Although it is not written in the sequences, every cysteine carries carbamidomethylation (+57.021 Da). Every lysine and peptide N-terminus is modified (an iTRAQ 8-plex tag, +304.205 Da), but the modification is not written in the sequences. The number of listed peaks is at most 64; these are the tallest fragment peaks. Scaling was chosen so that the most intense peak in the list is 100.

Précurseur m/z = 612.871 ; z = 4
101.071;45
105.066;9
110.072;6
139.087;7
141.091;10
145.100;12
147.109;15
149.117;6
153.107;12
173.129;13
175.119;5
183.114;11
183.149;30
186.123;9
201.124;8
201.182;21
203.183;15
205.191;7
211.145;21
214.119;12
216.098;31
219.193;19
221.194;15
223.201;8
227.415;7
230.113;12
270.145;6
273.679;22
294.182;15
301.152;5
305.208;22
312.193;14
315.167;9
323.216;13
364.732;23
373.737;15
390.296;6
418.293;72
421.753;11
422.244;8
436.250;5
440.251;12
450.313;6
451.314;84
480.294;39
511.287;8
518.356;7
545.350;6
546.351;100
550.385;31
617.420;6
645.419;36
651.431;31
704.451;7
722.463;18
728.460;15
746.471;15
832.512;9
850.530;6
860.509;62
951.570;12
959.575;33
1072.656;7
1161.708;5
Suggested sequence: LQVTNVLSQPLTQATVK
How sure: 99%
Could also be: none found
Molecular formula: C95[13C]14H190N28[15N]2O32
Matched intensity: 66%
Bond coverage: 14 of 16
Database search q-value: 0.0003
Measured neutral mass: 2447.455 Da
Residues the ladder does not order: S8-Q9, P10-L11
Peak annotations: y1 at 451.31 | y2 at 550.39 | y3 at 651.43 | y4 at 722.46 | y5 at 850.53 | y6 at 951.57 | y8 at 1161.71 | b1 at 418.29 | b2 at 546.35 | b3 at 645.42 | b4 at 746.47 | b5 at 860.51 | b6 at 959.58 | b7 at 1072.66 | y4-H2O at 704.45 | y5-H2O at 832.51 | b4-H2O at 728.46 | a1 at 390.30 | a2 at 518.36 | a3 at 617.42 | int. VT-CO at 173.13 | int. PL-CO at 183.15 | int. NV-CO at 186.12 | int. VT at 201.12 | int. PL at 211.15 | int. NV at 214.12 | int. TN at 216.10 | int. TQ at 230.11 | int. PLTQA at 511.29 | Q immonium at 101.07 | tag ion at 305.21

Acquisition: The biological source of the sample is Capra hircus. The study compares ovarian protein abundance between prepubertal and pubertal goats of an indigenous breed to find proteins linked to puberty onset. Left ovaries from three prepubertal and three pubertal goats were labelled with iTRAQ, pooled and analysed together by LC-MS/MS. Experimental condition: strain: Anhui white goat; material: ovary; itraq mix: prepubertal and pubertal ovaries. The sample was digested using trypsin. Analysis was carried out on Q Exactive HF.